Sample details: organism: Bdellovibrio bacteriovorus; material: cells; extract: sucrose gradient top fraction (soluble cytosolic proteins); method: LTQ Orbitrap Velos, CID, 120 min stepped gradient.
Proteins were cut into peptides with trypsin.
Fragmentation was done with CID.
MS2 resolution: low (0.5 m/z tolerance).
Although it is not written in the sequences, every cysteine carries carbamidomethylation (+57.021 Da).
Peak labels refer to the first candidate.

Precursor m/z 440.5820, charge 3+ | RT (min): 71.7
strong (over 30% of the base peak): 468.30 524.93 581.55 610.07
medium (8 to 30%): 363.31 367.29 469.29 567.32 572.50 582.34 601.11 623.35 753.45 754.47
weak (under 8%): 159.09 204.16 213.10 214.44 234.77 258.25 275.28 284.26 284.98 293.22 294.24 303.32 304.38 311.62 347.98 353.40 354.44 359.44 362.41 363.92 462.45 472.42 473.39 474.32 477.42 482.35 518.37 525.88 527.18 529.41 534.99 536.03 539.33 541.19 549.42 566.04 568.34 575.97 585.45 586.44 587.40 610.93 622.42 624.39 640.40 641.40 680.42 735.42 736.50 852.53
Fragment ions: 159.09 = b2+; 204.16 = y2+; 367.29 = y3+; 468.30 = y4+; 469.29 = y4+ isotope; 524.93 = y9++; 567.32 = y5+; 568.34 = y5+ isotope; 572.50 = y10-H2O++; 581.55 = y10++; 601.11 = y11-H2O++; 610.07 = y11++; 623.35 = b6-NH3+; 624.39 = b6-NH3+ isotope; 640.40 = b6+; 641.40 = b6+ isotope; 680.42 = y6+; 735.42 = b7-H2O+; 736.50 = b7-H2O+ isotope; 753.45 = b7+; 754.47 = b7+ isotope; 852.53 = b8+
Rank 1: TGIRPDLVTYGK
Chance of being right: 0.99
Mods: none | Error: -0.2 ppm | Share of listed intensity explained: 73% | Bonds covered: 8 of 11 | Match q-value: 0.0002 | Protein: Glutamate-1-semialdehyde 2,1-aminomutase (hemL, Q6MHT9) | Position in protein: 256-267 | Residues whose order the peaks leave open: R4-D6, G11-K12